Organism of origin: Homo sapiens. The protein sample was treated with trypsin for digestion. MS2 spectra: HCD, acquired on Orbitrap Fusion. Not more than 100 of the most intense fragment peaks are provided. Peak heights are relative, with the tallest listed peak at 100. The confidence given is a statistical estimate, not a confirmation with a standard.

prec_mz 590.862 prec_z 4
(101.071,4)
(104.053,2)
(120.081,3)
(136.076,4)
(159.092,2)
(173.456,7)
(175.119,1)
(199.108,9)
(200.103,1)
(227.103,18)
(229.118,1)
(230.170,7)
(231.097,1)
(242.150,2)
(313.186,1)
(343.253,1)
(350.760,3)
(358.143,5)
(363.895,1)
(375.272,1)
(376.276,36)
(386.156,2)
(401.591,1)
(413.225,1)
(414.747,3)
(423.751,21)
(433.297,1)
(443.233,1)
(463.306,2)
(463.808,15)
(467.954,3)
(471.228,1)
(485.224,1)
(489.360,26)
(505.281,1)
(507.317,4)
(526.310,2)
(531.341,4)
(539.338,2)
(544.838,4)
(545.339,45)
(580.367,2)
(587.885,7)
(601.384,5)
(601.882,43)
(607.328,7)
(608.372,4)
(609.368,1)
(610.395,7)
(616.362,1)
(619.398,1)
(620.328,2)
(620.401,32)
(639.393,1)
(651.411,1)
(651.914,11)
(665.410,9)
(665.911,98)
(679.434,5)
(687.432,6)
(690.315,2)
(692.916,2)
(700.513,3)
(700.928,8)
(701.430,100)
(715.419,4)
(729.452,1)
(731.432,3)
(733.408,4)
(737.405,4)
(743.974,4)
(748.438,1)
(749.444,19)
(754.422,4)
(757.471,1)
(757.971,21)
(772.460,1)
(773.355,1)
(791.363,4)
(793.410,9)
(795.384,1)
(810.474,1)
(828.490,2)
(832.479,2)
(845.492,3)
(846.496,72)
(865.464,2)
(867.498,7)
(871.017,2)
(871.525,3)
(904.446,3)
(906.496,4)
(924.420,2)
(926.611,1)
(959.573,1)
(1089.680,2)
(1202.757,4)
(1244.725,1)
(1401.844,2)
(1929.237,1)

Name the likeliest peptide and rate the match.
[+229.1629]-LK[+229.1629]PEYLQALPEMLK[+229.1629] (prob. 99%)

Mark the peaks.
376.276 y1 | 489.360 y2 | 620.401 y3 | 749.444 y4 | 846.496 y5 | 423.751 y5^2 | 959.573 y6 | 343.253 b1 | 700.513 b2 | 350.760 b2^2 | 926.611 b4 | 463.808 b4^2 | 1089.680 b5 | 545.339 b5^2 | 1202.757 b6 | 601.882 b6^2 | 665.911 b7^2 | 1401.844 b8 | 701.430 b8^2 | 757.971 b9^2 | 871.017 b11^2 | 731.432 y4-H2O | 828.490 y5-H2O | 414.747 y5-H2O^2 | 692.916 b8-NH3^2 | 199.108 internal PE-CO | 200.103 internal QA | 227.103 internal PE | 242.150 internal LQ | 313.186 internal LQA | 358.143 internal PEM | 471.228 internal LPEM | 101.071 Imm-Q | 104.053 Imm-M | 136.076 Imm-Y | 230.170 cleaved tag | 871.525 b11^2 M+1
Probable co-eluting peptide: [+229.1629]-YVDWIQETMK[+229.1629] (3+), giving 507.317 y2 | 607.328 b3 | 737.405 y4 | 793.410 b4 | 865.464 y5 | 906.496 b5